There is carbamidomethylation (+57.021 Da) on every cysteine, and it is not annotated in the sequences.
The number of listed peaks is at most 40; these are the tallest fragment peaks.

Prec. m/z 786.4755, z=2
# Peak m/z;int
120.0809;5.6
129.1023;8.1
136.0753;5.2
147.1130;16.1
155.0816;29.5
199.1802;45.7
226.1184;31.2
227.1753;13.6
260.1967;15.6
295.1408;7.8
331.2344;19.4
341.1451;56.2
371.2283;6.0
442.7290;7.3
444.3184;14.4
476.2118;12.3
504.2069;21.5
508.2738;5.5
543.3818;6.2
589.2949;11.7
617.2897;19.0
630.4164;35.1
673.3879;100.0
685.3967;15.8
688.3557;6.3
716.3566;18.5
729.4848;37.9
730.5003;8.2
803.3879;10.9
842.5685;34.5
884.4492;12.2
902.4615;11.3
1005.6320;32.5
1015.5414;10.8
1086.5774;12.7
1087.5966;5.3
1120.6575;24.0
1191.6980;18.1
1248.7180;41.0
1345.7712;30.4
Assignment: LLPGADYLVSVIALK - 99%
Molecular formula: C75H126N16O20 | Error: +1.9 ppm | Matched intensity: 80% | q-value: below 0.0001 | Protein: Tenascin (TNC, F1MRZ6)
Peak identities:
129.1023	y1-H2O
136.0753	Imm-Y
147.1130	y1
155.0816	internal-PG
199.1802	a2
226.1184	internal-PGA
227.1753	b2
260.1967	y2
331.2344	y3
341.1451	internal-PGAD
371.2283	internal-SVIA
444.3184	y4
504.2069	internal-PGADY
543.3818	y5
617.2897	internal-PGADYL
630.4164	y6
673.3879	y13++
729.4848	y7
842.5685	y8
1005.6320	y9
1120.6575	y10
1191.6980	y11
1248.7180	y12
1345.7712	y13

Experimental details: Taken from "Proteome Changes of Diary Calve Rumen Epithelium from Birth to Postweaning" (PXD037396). Origin (species): Bos taurus. Sample details: strain: Holstein; material: rumen epithelium. Digestion: trypsin. Fragmentation: HCD; instrument: Q Exactive HF.